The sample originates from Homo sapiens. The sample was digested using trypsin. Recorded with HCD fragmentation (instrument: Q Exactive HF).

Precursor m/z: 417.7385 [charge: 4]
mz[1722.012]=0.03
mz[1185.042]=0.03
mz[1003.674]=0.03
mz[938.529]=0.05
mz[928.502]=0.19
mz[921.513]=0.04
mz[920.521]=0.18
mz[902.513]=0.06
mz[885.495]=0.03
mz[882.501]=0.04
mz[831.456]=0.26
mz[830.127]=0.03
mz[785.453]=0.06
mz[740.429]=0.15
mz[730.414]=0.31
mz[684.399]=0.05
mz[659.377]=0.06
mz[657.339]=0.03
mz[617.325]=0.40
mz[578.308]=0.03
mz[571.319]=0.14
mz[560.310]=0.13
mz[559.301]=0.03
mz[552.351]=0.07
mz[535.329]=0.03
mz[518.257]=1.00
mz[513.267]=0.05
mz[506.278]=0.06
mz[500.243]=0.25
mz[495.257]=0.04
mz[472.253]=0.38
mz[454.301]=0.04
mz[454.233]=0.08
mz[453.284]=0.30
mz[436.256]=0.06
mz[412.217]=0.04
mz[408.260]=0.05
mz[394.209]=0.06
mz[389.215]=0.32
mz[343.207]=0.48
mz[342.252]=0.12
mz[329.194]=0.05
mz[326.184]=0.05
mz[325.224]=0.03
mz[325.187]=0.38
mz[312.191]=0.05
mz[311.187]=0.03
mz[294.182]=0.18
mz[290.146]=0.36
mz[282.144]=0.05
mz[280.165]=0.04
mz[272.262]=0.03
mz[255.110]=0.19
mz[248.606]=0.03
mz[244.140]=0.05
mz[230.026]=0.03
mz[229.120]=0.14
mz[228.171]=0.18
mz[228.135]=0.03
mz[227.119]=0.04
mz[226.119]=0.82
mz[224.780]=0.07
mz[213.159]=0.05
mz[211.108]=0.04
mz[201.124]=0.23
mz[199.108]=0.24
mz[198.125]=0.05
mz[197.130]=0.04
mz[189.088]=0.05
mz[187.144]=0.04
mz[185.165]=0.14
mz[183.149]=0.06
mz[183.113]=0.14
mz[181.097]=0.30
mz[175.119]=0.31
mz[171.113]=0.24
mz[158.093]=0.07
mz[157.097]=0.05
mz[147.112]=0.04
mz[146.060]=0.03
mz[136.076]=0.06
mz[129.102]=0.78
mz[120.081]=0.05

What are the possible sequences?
{"KVPQVSTPTLVEVS[Formyl]R": "probable, 90%"}

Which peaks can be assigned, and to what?
175.119 y1, 290.146 y2, 389.215 y3, 518.257 y4, 617.325 y5, 730.414 y6, 831.456 y7, 928.502 y8, 228.171 b2, 325.224 b3, 453.284 b4, 552.351 b5, 740.429 b7, 938.529 b9, 158.093 y1-NH3, 500.243 y4-H2O, 506.278 y9-H2O++, 436.256 b4-NH3, 535.329 b5-NH3, 311.187 b6-H2O++, 920.521 b9-H2O, 921.513 b9-NH3, 294.182 int. PTL-H2O, 312.191 int. PTL, 325.187 int. VPQ, 412.217 int. PQVS, 513.267 int. PQVST

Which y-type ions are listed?
y1, y2, y3, y4, y5, y6, y7 and y8.

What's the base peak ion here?
The signal at m/z 518.257 corresponds to y4, namely the last 4 residues (EVSR), charge 1+.

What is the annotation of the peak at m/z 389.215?
The peak at m/z 389.215 is assigned to y3, which represents the last 3 residues (VSR), charge 1+.

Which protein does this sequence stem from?
Albumin (ALB, P02768), residues 438 to 452 (shared; other genes: 1).